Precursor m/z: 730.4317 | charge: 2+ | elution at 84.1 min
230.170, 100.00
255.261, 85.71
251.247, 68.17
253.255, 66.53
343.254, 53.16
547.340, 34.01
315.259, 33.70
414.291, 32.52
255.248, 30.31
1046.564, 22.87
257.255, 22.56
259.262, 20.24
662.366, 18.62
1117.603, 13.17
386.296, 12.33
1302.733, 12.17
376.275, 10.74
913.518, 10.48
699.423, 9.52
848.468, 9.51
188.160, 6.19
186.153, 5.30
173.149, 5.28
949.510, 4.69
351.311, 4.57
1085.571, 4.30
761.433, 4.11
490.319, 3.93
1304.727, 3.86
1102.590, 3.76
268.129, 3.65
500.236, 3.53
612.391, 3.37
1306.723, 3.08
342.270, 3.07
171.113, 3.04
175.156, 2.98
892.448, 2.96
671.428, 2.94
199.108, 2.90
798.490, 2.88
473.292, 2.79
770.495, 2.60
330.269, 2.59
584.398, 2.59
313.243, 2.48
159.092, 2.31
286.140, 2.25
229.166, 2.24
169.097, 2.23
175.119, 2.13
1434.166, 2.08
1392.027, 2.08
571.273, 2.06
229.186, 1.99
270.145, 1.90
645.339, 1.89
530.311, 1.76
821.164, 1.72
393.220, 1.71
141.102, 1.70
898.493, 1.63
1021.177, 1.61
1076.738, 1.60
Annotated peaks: 376.275: y1 +K[TMT6plex], 490.319: y2 +N, 547.340: y3 +G, 662.366: y4 +D, 761.433: y5 +V, 848.468: y6 +S, 949.510: y7 +T, 1046.564: y8 +P, 1117.603: y9 +A, 343.254: b1 +[TMT6plex]-L, 414.291: b2 +A, 612.391: b4 +PT, 699.423: b5 +S, 798.490: b6 +V, 913.518: b7 +D, 473.292: y2-NH3, 530.311: y3-NH3, 645.339: y4-NH3, 315.259: a1, 386.296: a2, 584.398: a4, 671.428: a5, 770.495: a6, 268.129: internal-PTS-H2O, 270.145: internal-APT, 286.140: internal-PTS, 500.236: internal-PTSVD, 230.170: tag ion
Best candidate: [TMT6plex]-LAPTSVDGNK[TMT6plex] 99%
Calculated mass: 1458.8448 Da; Precursor mass error: +2.8 ppm; Intensity explained: 51%; Backbone bonds with an ion: 9 of 9; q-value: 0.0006; Neutral mass: 1458.849 Da

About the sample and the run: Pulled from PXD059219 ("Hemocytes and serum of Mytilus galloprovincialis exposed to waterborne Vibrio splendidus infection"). The sample is from Mytilus galloprovincialis. Experimental condition: run type: fraction series; material: hemocytes; tmt mix: 5 control and 5 Vibrio splendidus infected pools; fraction: high pH fraction 5. Peptides were produced with trypsin as the protease. Tandem mass spectra were obtained on LTQ Orbitrap Elite.